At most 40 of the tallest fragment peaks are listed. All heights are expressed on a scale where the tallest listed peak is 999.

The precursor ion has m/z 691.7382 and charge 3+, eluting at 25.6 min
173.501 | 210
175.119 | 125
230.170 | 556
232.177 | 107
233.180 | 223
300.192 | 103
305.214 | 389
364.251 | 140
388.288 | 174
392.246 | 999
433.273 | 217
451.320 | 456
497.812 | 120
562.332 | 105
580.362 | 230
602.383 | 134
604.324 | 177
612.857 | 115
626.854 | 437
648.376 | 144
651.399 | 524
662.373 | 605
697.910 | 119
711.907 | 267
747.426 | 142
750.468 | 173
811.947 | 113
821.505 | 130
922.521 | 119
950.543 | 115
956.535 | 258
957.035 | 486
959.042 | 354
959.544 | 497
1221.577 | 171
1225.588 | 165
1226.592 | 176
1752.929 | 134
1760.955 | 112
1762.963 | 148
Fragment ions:
451.320 y1
580.362 y2
651.399 y3
750.468 y4
821.505 y5
950.543 y6
433.273 b1
497.812 b3++
562.332 b4++
626.854 b5++
662.373 b6++
711.907 b7++
747.426 b8++
811.947 b9++
305.214 cleaved tag
Rank 1: (tmtpro)-QK(tmtpro)EEEAVAEK(tmtpro)
P(correct): 0.99
Mods: a TMTpro tag on the N-terminus, a TMTpro tag on K2 and a TMTpro tag on K10
Elemental formula: C72[13C]21H156N16[15N]6O29
Theoretical neutral mass: 2072.1935 Da
Precursor error: -0.4 ppm
Order taken from the database: K2-E3

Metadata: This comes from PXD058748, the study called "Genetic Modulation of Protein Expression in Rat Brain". Sample organism: Rattus norvegicus. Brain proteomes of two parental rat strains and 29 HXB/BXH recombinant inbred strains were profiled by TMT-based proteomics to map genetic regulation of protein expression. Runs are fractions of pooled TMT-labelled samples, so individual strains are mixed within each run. Sample details: material: whole brain. Peptides were generated by digestion with trypsin. Data were collected with HCD fragmentation on Orbitrap Fusion.